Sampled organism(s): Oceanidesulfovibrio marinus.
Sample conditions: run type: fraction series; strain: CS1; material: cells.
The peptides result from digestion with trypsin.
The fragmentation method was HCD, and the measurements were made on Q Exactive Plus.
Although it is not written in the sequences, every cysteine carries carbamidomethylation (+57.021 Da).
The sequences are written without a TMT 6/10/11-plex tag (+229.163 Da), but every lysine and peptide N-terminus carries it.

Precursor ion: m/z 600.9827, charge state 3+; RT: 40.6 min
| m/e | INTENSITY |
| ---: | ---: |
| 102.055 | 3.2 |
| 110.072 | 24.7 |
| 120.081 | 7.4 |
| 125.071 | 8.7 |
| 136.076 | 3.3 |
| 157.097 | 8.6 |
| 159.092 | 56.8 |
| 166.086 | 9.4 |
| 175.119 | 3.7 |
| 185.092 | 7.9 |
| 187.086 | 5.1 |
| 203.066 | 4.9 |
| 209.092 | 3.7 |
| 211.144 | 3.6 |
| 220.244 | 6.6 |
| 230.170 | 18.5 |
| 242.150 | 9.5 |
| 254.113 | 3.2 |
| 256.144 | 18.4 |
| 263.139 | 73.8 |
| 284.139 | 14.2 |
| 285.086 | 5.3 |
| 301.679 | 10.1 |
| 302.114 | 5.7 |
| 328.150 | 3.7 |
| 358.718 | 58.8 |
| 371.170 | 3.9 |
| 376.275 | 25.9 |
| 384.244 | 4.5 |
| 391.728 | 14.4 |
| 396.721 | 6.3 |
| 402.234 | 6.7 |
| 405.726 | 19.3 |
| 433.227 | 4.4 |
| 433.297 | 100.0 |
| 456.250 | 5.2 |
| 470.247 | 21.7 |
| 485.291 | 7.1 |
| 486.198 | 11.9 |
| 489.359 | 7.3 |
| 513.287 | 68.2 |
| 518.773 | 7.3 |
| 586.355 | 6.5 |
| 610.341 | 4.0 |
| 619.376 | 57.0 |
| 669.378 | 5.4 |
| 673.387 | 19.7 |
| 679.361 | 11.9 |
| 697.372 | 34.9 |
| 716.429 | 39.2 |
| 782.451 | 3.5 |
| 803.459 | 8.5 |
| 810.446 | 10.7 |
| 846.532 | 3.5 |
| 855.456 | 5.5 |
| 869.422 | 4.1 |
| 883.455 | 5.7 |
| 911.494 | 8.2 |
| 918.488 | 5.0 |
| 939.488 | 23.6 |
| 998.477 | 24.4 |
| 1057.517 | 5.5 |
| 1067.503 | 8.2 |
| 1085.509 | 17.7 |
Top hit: PGEPSWDSPWGK 0.99
Mods: only the fixed ones | Formula: C78[13C]8H123N17[15N]2O23 | Error: +0.8 ppm | Share of listed intensity explained: 66% | Bonds covered: 10 of 11 | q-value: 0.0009 | From protein: Cysteine--tRNA ligase (cysS, A0ABX6NER0) | Protein positions: 188-199 | Stretches of unproven order: P1-G2
Ion assignments:
ion	m/z
y1 +K	376.275
y2 +G	433.297
y3 +W	619.376
y4 +P	716.429
y4^2+	358.718
y5 +S	803.459
y5^2+	402.234
y6 +D	918.488
b2 +PG	384.244
b3 +E	513.287
b4 +P	610.341
b5 +S	697.372
b6 +W	883.455
b7 +D	998.477
b8 +S	1085.509
y3-NH3^2+	301.679
b5-H2O	679.361
b8-H2O	1067.503
a3	485.291
a5	669.378
a6	855.456
a8	1057.517
int. PS-CO	157.097
int. PS	185.092
int. DS	203.066
int. PW-CO	256.144
int. PW	284.139
int. WD	302.114
int. PSW	371.170
int. PSWD	486.198
imm(E)	102.055
imm(W)	159.092
intact tag	230.170